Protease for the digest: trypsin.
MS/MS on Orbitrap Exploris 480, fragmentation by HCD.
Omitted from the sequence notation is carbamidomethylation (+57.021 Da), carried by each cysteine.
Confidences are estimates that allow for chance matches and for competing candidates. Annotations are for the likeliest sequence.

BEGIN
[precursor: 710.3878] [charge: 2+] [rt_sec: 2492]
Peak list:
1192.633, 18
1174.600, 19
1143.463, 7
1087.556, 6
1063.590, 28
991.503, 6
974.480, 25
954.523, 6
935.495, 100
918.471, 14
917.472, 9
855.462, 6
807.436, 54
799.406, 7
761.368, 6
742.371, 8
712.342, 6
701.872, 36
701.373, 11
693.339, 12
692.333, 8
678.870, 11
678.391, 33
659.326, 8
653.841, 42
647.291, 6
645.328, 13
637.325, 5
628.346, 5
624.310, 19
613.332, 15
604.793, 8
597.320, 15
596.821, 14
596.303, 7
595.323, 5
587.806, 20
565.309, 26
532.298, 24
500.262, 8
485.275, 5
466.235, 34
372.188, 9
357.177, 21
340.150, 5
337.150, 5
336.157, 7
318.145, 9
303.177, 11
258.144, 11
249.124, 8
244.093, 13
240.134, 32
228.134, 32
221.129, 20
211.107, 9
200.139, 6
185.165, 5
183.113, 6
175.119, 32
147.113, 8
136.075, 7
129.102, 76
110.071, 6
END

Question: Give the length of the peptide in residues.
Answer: It contains 11 residues.

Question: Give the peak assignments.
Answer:
136.08: immonium Y
175.12: y1
200.14: a2
211.11: b2-NH3
228.13: b2
240.13: internal EK-H2O
244.09: internal NE
258.14: internal EK
303.18: y2
340.15: b3-NH3
357.18: b3
372.19: internal NEK
485.28: b4
532.30: y8(2+)
565.31: y4
595.32: b5-H2O
596.30: b5-NH3
596.82: y9(2+)
597.32: y9(2+) iso1
613.33: b5
645.33: y10-NH3(2+)
653.84: y10(2+)
678.39: y5
701.37: p-H2O(2+)
701.87: p-NH3(2+)
742.37: b6
807.44: y6
855.46: b7
918.47: y7-NH3
935.50: y7
954.52: b8
1063.59: y8
1192.63: y9

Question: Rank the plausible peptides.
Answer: INEKQELVYQR
Conf.: very likely, 90%

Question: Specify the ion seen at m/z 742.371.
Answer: mz=742.371; ion=b6; description=the first 6 residues (INEKQE), charge 1+

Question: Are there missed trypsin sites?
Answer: Missed cleavage count: 1; located after K4.